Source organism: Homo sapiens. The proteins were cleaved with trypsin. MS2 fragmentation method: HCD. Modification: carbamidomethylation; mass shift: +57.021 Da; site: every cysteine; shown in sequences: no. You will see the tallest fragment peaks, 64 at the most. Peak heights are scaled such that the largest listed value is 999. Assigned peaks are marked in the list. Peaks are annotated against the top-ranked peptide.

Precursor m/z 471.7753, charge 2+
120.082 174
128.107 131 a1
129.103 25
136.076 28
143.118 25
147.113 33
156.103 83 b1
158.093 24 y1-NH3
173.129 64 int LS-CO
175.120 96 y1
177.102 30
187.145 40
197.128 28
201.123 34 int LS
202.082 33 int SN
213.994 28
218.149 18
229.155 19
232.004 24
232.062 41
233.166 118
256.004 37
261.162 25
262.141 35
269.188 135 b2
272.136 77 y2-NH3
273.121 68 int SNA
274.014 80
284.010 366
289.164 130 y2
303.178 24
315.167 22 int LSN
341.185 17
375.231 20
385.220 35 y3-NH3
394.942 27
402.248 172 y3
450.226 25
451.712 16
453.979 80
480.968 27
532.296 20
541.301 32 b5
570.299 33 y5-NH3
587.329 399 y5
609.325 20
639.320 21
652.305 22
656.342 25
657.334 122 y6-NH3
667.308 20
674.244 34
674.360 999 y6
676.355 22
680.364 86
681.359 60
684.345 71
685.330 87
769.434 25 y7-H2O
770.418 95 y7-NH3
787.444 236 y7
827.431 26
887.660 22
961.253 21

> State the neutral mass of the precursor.
Take the m/z, subtract 1.00728, multiply what remains by 2, and you get 941.536 Da.

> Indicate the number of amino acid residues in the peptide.
Residues: 8.

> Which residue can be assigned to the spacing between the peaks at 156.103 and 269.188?
A residue mass of 113.084, that of leucine or isoleucine (L/I), matches the observed gap of 113.085.

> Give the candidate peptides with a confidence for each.
- (ac)-LLSNAINR 0.99

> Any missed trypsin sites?
No site was missed.

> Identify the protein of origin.
E3 ubiquitin-protein ligase SMURF2 (SMURF2, Q9HAU4), residues 99 to 106.